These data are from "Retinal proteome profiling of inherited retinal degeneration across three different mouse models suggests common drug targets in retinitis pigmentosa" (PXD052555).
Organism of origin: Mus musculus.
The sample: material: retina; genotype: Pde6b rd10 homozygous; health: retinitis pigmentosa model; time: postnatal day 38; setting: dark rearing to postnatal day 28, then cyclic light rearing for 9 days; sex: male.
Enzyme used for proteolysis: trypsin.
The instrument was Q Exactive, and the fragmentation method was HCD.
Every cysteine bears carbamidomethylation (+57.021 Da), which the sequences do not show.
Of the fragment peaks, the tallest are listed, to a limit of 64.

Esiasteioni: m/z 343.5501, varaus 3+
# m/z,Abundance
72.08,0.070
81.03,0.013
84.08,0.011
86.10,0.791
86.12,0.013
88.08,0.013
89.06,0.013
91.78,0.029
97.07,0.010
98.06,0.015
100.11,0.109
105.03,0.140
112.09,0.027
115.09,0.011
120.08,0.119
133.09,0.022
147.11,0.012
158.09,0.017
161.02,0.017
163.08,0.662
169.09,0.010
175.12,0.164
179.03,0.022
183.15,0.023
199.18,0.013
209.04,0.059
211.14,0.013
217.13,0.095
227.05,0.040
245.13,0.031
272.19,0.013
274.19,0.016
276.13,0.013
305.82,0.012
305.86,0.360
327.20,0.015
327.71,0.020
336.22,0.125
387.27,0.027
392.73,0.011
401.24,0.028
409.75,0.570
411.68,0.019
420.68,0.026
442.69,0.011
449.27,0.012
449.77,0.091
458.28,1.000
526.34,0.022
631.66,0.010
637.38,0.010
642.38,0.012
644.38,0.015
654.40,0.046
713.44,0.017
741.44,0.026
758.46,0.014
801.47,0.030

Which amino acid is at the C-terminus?
Arginine, i.e. R.

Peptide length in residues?
A total of 8 residues.

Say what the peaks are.
y1	175.12
y2	274.19
y3	387.27
y4^2+	272.19
y5^2+	336.22
y6^2+	409.75
y7^2+	458.28
y7^3+	305.86
b2	211.14
b5	642.38
y1-17	158.09
y4-17	526.34
y5-17	654.40
y5-17^2+	327.71
y6-17	801.47
y6-17^2+	401.24
y7-17^2+	449.77
a2	183.15
PF-28 internal	217.13
PF internal	245.13
FQ internal	276.13
PFQRLV internal	741.44
V immonium	72.08
L/I immonium	86.10
R-17 immonium	112.09
F immonium	120.08

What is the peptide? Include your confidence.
{"LPFQRLVR": "confident"}